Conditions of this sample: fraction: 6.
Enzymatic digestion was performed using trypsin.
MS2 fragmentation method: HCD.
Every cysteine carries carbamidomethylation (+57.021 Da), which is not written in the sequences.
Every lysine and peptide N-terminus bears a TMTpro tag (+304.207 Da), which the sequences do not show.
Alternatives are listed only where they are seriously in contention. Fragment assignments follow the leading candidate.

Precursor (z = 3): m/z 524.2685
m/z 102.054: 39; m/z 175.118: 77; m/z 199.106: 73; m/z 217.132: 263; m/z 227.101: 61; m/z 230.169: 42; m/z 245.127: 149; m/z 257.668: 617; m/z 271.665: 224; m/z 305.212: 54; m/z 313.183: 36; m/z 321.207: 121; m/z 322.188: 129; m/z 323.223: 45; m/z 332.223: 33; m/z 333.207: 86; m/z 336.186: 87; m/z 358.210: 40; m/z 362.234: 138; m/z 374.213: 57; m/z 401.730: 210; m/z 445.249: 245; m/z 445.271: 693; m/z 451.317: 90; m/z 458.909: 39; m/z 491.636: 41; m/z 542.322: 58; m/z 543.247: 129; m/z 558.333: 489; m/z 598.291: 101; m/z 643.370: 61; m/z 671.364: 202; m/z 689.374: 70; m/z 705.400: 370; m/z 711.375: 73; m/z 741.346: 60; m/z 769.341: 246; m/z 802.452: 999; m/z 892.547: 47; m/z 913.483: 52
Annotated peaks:
mz,ion
102.054,Imm-E
175.118,y1
199.106,internal PE-CO
217.132,internal PF-CO
227.101,internal PE
245.127,internal PF
305.212,tag ion
313.183,internal LAQ
358.210,internal PFL
362.234,b1
374.213,y3
401.730,y7²⁺
445.249,y4
445.271,b2-H3PO4
542.322,b3-H3PO4
543.247,b2
558.333,y5
671.364,b4-H3PO4
705.400,y6
741.346,a4
769.341,b4
802.452,y7
913.483,y8-H2O
Candidates:
1) GT(+79.97)PEPFLAQAR (almost certain)
Modifications: phosphorylation on T2
Formula: C61[13C]7H109N16[15N]2O22P
Share of listed intensity explained: 71%
Backbone bonds with an ion: 8 of 10
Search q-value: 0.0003
Stretches of unproven order: P3-E4, Q9-A10